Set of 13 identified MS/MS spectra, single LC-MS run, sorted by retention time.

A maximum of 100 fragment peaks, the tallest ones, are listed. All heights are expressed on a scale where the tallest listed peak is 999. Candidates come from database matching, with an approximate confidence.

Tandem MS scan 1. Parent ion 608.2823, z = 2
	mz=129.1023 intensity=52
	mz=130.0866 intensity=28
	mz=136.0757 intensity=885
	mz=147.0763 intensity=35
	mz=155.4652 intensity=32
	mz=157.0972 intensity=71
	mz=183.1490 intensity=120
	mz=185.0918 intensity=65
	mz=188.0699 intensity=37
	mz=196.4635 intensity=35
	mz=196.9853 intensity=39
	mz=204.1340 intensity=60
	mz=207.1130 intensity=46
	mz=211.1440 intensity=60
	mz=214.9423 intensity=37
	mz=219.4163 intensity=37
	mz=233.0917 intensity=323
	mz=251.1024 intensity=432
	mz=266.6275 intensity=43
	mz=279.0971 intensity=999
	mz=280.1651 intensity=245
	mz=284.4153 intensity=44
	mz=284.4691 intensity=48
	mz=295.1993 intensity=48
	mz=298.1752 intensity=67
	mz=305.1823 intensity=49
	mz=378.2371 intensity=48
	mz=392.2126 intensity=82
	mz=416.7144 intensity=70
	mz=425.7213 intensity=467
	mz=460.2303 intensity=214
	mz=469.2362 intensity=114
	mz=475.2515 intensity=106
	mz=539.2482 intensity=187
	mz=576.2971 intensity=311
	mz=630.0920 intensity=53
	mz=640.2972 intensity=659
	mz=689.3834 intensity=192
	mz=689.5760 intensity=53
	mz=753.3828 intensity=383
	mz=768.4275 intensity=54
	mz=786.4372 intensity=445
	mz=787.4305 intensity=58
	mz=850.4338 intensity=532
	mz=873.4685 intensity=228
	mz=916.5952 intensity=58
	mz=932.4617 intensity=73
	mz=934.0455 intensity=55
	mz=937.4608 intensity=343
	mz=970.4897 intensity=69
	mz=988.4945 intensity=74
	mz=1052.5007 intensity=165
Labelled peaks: 204.1340 = y2 +GK, 305.1823 = y3 +T, 392.2126 = y4 +S, 539.2482 = y5 +M(ox), 640.2972 = y6 +T, 753.3828 = y7 +L, 850.4338 = y8 +P, 425.7213 = y8++, 937.4608 = y9 +S, 469.2362 = y9++, 1052.5007 = y10 +D, 279.0971 = b2 +YD, 129.1023 = y1-H2O, 130.0866 = y1-NH3, 475.2515 = y5-CH4SO, 576.2971 = y6-CH4SO, 689.3834 = y7-CH4SO, 786.4372 = y8-CH4SO, 416.7144 = y8-H2O++, 873.4685 = y9-CH4SO, 460.2303 = y9-H2O++, 988.4945 = y10-CH4SO, 251.1024 = a2, 157.0972 = internal SP-CO, 183.1490 = internal PL-CO, 185.0918 = internal SP, 211.1440 = internal PL, 280.1651 = internal SPL-H2O, 298.1752 = internal SPL, 136.0757 = Imm-Y
First choice: YDSPLTM(ox)STGK
Assignment confidence: 99%

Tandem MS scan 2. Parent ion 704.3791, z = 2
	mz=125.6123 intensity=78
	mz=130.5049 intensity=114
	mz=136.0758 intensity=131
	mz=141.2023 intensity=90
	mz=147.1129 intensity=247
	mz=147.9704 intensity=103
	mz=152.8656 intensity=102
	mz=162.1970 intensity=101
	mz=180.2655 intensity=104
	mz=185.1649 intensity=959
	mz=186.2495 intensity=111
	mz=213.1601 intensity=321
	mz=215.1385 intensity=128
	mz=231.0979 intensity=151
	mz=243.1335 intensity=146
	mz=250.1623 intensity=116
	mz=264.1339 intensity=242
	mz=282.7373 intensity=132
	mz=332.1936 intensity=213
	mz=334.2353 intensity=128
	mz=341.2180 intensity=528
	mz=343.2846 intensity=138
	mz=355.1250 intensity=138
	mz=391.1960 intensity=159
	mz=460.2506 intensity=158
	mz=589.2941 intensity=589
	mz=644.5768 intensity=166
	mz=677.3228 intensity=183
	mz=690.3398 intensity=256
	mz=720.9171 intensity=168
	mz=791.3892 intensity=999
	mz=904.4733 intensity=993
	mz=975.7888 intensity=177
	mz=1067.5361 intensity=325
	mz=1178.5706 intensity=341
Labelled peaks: 147.1129 = y1 +K, 332.1936 = y3 +GQ, 460.2506 = y4 +Q, 690.3398 = y6 +ET, 791.3892 = y7 +T, 904.4733 = y8 +L, 1067.5361 = y9 +Y, 213.1601 = b2 +IV, 341.2180 = b3 +Q, 1178.5706 = y10-NH3, 589.2941 = y10-H2O++, 185.1649 = a2, 215.1385 = internal LT, 231.0979 = internal TE, 391.1960 = internal VQY, 136.0758 = Imm-Y
First choice: IVQYLTETQGQK
Assignment confidence: 99%

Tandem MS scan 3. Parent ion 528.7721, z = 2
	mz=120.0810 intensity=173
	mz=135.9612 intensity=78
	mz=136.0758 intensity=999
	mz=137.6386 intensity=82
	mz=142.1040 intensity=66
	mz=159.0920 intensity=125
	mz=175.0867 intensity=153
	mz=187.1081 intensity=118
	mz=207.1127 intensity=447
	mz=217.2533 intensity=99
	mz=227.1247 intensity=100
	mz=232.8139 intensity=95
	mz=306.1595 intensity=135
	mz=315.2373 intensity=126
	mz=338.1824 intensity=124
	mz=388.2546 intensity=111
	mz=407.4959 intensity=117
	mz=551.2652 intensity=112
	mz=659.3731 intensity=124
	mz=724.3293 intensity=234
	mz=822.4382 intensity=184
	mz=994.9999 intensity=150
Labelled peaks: 388.2546 = y4, 659.3731 = y7 +AAE, 822.4382 = y8 +Y, 187.1081 = y2-NH3, 207.1127 = a2, 136.0758 = Imm-Y
First choice: AYYAAEALGK
Assignment confidence: 90%

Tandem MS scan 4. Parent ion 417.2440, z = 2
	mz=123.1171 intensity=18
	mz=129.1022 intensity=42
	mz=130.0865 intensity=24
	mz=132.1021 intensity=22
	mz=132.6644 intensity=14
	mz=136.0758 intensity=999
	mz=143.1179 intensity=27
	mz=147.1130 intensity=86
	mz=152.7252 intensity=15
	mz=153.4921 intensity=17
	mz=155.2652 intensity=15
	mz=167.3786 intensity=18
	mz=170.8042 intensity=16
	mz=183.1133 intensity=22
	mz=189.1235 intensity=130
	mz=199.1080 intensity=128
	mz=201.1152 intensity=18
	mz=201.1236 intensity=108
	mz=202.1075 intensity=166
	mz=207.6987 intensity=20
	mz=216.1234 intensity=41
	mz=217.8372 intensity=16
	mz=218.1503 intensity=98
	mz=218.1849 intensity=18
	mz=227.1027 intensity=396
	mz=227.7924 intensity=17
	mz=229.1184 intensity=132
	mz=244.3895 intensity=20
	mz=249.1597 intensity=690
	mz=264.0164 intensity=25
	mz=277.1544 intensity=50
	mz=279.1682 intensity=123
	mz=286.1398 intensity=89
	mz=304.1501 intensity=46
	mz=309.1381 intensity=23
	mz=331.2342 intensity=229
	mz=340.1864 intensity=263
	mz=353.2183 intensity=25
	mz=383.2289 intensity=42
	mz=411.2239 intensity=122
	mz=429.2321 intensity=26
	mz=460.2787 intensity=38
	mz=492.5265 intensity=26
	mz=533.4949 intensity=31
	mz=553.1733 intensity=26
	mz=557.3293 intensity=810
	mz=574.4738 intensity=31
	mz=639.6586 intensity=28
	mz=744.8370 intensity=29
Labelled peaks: 147.1130 = y1 +K, 218.1503 = y2 +A, 331.2342 = y3 +L, 460.2787 = y4 +E, 557.3293 = y5 +P, 279.1682 = y5++, 277.1544 = b2 +YL, 129.1022 = y1-H2O, 130.0865 = y1-NH3, 201.1236 = y2-NH3, 249.1597 = a2, 199.1080 = internal PE-CO, 227.1027 = internal PE, 340.1864 = internal LPE, 411.2239 = internal PELA, 136.0758 = Imm-Y
First choice: YLPELAK
Assignment confidence: 99%

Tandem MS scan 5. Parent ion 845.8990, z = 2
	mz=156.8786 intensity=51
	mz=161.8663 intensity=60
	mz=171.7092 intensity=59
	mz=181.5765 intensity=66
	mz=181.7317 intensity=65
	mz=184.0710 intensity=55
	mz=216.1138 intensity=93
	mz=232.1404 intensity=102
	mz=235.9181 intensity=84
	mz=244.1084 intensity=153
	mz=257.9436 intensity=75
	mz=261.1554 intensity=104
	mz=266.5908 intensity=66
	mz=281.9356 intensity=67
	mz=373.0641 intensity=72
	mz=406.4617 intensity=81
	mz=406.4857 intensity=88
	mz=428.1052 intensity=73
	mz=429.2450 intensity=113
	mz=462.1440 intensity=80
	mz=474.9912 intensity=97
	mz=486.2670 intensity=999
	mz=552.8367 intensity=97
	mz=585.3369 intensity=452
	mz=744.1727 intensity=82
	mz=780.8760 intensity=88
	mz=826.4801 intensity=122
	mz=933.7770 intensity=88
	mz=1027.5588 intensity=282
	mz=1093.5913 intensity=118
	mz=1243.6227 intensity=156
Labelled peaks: 261.1554 = y2 +NK, 429.2450 = y4 +PA, 486.2670 = y5 +G, 585.3369 = y6 +V, 826.4801 = y9 +AAV, 1027.5588 = y11 +SN, 1243.6227 = y13 +DT, 244.1084 = b2 +GW, 216.1138 = a2
First choice: GWGM(ox)DTSNAAVVGPANK
Assignment confidence: 99%

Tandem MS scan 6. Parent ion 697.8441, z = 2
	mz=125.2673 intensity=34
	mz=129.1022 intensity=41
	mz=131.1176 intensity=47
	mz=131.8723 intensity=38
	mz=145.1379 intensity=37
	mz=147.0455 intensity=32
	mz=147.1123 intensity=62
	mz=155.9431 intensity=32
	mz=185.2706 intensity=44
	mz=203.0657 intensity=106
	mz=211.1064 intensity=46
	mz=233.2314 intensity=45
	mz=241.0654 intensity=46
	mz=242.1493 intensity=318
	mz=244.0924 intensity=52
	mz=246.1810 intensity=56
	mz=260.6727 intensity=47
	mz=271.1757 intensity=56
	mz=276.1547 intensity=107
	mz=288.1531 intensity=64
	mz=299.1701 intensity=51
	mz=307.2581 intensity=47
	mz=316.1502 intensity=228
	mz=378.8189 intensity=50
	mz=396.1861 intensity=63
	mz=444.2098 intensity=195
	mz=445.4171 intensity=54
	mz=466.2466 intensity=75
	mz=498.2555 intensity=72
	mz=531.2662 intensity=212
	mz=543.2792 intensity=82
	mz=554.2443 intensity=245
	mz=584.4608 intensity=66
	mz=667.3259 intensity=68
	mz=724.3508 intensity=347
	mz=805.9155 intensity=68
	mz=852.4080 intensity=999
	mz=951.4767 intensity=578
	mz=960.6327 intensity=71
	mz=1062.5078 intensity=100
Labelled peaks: 147.1123 = y1 +K, 276.1547 = y2 +E, 554.2443 = y4 +YD, 667.3259 = y5 +I, 724.3508 = y6 +G, 852.4080 = y8 +GA, 951.4767 = y9 +V, 203.0657 = b2 +SD, 316.1502 = b3 +I, 444.2098 = b4 +Q, 543.2792 = b5 +V, 129.1022 = y1-H2O, 1062.5078 = y10-NH3, 531.2662 = y10-H2O++, 288.1531 = a3, 242.1493 = internal IQ, 299.1701 = internal GAGI
First choice: SDIQVGAGIYDEK
Assignment confidence: 99%

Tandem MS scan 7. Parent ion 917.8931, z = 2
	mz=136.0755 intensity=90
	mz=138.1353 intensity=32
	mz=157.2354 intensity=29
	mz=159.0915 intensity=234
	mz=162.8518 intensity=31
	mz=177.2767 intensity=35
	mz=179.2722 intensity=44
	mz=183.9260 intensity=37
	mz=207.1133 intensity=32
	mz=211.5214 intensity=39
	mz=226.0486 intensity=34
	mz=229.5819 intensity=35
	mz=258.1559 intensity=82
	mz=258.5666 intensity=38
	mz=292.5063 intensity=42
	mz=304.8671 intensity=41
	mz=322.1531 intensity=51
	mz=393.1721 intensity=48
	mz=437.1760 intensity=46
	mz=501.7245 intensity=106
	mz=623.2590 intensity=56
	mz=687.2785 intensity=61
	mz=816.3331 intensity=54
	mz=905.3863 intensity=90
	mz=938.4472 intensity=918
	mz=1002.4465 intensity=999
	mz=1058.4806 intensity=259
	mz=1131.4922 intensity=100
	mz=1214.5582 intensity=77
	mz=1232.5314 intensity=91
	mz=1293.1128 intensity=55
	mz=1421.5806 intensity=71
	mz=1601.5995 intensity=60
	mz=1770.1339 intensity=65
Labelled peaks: 322.1531 = y2 +M(ox)R, 437.1760 = y3 +D, 623.2590 = y4 +W, 905.3863 = y7 +PAN, 1002.4465 = y8 +P, 501.7245 = y8++, 1131.4922 = y9 +E, 1232.5314 = y10 +T, 258.1559 = y2-CH4SO, 938.4472 = y8-CH4SO, 687.2785 = b7-NH3, 159.0915 = Imm-W
First choice: AGSWSNTEPPANWDM(ox)R
Assignment confidence: 90%

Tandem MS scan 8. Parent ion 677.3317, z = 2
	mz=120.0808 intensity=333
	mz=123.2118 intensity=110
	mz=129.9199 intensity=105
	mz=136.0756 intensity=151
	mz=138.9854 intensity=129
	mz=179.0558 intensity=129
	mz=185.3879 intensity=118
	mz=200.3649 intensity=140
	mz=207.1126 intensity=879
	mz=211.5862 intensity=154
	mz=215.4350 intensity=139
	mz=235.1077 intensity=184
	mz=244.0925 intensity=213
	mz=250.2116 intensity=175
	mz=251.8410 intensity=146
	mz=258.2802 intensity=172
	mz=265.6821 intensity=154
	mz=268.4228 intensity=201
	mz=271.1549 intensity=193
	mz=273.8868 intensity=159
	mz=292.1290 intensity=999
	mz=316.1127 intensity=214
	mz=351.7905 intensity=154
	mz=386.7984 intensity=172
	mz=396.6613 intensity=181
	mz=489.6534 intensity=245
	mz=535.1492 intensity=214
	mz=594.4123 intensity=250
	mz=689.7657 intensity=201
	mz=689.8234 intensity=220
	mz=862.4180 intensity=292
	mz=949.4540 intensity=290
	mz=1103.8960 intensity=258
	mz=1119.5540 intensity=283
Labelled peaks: 862.4180 = y8, 949.4540 = y9 +S, 1119.5540 = y11 +GL, 235.1077 = b2 +SF, 292.1290 = b3 +G, 207.1126 = a2, 316.1127 = internal DEA, 120.0808 = Imm-F
First choice: SFGLSGLTEDEAK
Assignment confidence: 90%

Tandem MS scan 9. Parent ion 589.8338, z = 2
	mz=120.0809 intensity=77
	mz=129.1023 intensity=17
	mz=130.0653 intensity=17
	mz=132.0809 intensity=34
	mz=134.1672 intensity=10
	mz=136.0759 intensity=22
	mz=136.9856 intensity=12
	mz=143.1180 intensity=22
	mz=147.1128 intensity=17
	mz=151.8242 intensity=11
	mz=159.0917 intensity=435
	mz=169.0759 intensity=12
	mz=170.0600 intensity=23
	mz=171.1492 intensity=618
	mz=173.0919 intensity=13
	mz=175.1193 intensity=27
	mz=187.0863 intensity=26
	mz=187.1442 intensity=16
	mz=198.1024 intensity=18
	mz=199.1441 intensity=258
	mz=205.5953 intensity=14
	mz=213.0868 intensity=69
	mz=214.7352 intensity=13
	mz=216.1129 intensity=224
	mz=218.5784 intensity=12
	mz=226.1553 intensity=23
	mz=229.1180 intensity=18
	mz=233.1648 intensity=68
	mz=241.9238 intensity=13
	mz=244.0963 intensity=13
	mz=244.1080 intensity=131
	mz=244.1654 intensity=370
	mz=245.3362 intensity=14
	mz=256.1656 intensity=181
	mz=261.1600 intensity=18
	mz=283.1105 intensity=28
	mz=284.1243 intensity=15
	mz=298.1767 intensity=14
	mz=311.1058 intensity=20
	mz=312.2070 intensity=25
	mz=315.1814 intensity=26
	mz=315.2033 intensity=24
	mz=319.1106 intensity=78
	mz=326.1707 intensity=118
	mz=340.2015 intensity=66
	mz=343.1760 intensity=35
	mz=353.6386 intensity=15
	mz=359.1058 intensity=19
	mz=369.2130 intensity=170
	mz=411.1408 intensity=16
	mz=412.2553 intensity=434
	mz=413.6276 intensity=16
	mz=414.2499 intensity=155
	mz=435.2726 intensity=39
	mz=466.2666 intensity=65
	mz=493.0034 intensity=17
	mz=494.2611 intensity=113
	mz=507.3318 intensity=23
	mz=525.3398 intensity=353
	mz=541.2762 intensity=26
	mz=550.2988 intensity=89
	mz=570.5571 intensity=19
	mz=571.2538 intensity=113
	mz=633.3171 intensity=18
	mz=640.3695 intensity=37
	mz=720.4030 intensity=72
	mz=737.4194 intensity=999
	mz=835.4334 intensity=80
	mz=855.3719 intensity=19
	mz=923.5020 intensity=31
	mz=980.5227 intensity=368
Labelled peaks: 147.1128 = y1 +K, 244.1654 = y2 +P, 315.2033 = y3 +A, 412.2553 = y4 +P, 525.3398 = y5 +L, 640.3695 = y6 +D, 737.4194 = y7 +P, 369.2130 = y7++, 923.5020 = y8 +W, 980.5227 = y9 +G, 199.1441 = b2 +VV, 256.1656 = b3 +G, 129.1023 = y1-H2O, 226.1553 = y2-H2O, 298.1767 = y3-NH3, 171.1492 = a2, 213.0868 = internal PD, 216.1129 = internal GW-CO, 229.1180 = internal DL, 244.1080 = internal GW, 326.1707 = internal PDL, 343.1760 = internal VGW, 494.2611 = internal PDLPA, 159.0917 = Imm-W
First choice: VVGWPDLPAPK
Assignment confidence: 99%

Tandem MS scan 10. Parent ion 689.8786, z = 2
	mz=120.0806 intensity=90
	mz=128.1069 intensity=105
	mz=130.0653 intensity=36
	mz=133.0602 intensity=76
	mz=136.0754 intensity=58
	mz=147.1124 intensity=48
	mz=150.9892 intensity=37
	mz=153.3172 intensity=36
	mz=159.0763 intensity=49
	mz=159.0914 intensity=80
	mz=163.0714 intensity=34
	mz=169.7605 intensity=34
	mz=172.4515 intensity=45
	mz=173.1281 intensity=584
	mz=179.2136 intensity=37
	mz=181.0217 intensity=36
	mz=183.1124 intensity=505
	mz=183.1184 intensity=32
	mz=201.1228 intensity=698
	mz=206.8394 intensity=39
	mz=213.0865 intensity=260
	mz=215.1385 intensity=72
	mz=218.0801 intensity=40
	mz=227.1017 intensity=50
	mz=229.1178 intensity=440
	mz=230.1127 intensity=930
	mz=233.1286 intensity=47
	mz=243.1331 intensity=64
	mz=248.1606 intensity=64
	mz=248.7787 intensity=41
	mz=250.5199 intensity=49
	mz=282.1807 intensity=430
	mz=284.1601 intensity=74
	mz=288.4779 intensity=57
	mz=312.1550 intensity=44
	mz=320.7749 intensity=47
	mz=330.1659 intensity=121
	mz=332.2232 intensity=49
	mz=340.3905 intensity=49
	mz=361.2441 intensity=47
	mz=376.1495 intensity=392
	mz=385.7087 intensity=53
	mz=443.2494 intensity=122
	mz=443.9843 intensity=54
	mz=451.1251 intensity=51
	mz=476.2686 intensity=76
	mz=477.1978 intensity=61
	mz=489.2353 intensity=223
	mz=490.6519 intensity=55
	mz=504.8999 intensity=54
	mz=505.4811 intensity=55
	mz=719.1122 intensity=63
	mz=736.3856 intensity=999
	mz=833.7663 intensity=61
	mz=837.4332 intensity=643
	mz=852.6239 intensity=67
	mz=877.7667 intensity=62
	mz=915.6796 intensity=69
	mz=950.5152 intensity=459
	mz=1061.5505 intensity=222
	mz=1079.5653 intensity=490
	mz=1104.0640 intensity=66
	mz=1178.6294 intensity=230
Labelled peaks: 147.1124 = y1 +K, 248.1606 = y2 +T, 361.2441 = y3 +L, 476.2686 = y4 +D, 736.3856 = y6 +PY, 837.4332 = y7 +T, 950.5152 = y8 +L, 1079.5653 = y9 +E, 1178.6294 = y10 +V, 201.1228 = b2 +VT, 1061.5505 = y9-H2O, 183.1124 = b2-H2O, 282.1807 = b3-H2O, 173.1281 = a2, 215.1385 = internal LT, 229.1178 = internal VE, 243.1331 = internal EL, 312.1550 = internal TVE-H2O, 330.1659 = internal TVE, 376.1495 = internal PYD, 443.2494 = internal TVEL, 477.1978 = internal TPYD, 489.2353 = internal PYDL, 136.0754 = Imm-Y
First choice: VTVELTPYDLTK
Assignment confidence: 99%

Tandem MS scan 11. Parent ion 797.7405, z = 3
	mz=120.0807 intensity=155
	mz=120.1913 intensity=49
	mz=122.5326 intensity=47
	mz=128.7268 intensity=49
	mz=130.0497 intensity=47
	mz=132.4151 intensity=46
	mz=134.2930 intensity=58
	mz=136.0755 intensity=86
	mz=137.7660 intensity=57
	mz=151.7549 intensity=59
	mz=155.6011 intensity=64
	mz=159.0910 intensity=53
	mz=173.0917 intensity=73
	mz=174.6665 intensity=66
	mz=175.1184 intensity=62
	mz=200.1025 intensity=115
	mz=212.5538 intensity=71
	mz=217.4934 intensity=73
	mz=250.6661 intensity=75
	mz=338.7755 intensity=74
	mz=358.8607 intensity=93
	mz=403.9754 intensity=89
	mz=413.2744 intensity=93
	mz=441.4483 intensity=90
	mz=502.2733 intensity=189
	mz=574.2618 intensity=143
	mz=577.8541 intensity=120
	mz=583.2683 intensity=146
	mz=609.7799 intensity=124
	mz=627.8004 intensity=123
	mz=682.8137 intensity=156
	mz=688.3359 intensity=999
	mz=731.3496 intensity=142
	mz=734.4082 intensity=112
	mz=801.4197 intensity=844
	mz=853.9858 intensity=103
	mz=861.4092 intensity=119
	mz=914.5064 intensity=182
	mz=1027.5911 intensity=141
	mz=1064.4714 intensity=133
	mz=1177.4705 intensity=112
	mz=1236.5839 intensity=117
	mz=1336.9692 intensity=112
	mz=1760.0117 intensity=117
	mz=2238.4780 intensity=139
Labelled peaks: 175.1184 = y1 +R, 502.2733 = y5, 688.3359 = y7 +GE, 801.4197 = y8 +L, 914.5064 = y9 +I, 1027.5911 = y10 +L, 731.3496 = b8, 1064.4714 = b11 +ADF, 583.2683 = b12++ +T, 682.8137 = b14++ +AQ, 574.2618 = b12-H2O++, 609.7799 = b13-H2O++, 173.0917 = internal TA, 200.1025 = internal AQ, 120.0807 = Imm-F
First choice: EHPAPAGAADFTAQLILGEGAQAR
Assignment confidence: 90%

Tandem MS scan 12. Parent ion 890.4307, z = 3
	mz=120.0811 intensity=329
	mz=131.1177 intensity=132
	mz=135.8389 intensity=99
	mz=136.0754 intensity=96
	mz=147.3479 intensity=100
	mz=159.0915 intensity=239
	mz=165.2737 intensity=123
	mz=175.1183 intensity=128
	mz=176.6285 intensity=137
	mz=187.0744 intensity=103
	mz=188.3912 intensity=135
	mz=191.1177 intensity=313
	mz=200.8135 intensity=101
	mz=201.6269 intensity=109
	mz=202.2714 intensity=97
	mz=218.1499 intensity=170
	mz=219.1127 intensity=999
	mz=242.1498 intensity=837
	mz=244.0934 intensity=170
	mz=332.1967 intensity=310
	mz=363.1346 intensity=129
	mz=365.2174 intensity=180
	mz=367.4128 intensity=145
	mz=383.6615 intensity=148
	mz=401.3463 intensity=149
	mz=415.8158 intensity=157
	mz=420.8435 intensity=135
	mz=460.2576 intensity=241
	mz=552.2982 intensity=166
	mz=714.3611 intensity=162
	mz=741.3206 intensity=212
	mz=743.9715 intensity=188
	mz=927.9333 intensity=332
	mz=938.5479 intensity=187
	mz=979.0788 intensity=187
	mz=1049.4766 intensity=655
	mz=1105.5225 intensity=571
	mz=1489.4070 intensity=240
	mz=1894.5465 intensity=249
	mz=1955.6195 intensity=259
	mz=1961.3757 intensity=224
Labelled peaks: 218.1499 = y2 +AK, 365.2174 = y3 +F, 714.3611 = y5 +YW, 1105.5225 = y19++, 219.1127 = b2 +FA, 332.1967 = b3 +L, 460.2576 = b4 +Q, 191.1177 = a2, 120.0811 = Imm-F, 136.0754 = Imm-Y, 159.0915 = Imm-W
First choice: FALQINEGPYQHQAADTAYWFAK
Assignment confidence: 90%

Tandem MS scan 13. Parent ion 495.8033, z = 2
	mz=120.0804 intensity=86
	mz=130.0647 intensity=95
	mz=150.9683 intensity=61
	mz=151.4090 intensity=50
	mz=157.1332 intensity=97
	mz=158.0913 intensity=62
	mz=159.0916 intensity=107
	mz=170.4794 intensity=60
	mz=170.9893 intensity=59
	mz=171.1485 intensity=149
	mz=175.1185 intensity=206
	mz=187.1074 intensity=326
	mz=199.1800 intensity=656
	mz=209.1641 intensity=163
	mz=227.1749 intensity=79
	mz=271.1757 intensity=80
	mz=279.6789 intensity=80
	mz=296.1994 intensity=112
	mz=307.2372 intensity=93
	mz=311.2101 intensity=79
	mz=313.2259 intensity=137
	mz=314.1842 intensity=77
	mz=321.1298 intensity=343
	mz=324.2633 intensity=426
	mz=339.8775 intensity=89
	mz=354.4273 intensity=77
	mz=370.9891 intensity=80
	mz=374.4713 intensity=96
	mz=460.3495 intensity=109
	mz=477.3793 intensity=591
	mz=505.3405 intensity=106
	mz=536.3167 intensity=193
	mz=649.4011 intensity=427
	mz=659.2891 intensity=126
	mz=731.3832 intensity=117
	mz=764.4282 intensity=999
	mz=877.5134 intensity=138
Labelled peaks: 175.1185 = y1 +R, 536.3167 = y4 +FTL, 649.4011 = y5 +L, 764.4282 = y6 +D, 877.5134 = y7 +L, 227.1749 = b2 +IL, 158.0913 = y1-NH3, 271.1757 = y2-NH3, 209.1641 = b2-H2O, 199.1800 = a2, 120.0804 = Imm-F
First choice: ILDLFTLR
Assignment confidence: 99%

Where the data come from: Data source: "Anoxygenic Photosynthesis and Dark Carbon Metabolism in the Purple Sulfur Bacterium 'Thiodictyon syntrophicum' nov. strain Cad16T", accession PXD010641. The sample material stems from Candidatus Thiodictyon syntrophicum str. Cad16. The sample: strain: Cad16T; genome: GCA_002813775.1; material: cells from in situ dialysis bag culture; medium: autotrophic Pfennig's medium II; setting: Lake Cadagno chemocline, in situ. Digestion enzyme: trypsin. How were the spectra acquired? On Q Exactive, using HCD.